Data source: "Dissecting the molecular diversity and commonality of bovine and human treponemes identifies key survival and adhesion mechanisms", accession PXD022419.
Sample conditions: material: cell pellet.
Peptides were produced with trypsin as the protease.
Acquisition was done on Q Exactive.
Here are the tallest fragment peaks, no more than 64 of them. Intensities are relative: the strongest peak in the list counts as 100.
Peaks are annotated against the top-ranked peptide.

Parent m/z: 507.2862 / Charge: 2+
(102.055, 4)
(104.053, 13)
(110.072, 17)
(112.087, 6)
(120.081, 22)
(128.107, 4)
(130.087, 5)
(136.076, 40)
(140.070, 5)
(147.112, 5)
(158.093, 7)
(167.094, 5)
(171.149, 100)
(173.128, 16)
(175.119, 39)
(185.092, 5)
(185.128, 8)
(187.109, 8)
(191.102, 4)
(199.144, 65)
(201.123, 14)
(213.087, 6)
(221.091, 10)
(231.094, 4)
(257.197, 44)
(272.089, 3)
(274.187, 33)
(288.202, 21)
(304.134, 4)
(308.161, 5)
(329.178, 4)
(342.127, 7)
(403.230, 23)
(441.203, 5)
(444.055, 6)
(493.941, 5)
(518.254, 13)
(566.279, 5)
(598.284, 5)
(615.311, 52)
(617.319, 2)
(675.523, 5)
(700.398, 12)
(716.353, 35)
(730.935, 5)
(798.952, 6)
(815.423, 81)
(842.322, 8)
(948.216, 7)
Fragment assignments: imm. E = 102.055 | imm. R-NH3 = 112.087 | y1-NH3 = 158.093 | a2 = 171.149 | int VT-CO = 173.128 | y1 = 175.119 | int PD-CO = 185.092 | b2 = 199.144 | int VT = 201.123 | int PD = 213.087 | y2 = 274.187 | y5++ = 308.161 | int PDE = 342.127 | y3 = 403.230 | y4 = 518.254 | y5-NH3 = 598.284 | y5 = 615.311 | y6 = 716.353 | y7 = 815.423
Proposed peptides: {"VVVTPDEVR": "very high"}
Molecular formula: C44H76N12O15
Theoretical neutral mass: 1012.5553 Da
Precursor mass error: +2.5 ppm
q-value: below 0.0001
From protein: DEAD/DEAH box helicase (FUT82_12490, A0AAE6M970)
Residues: 224-232
Neutral mass: 1012.558 Da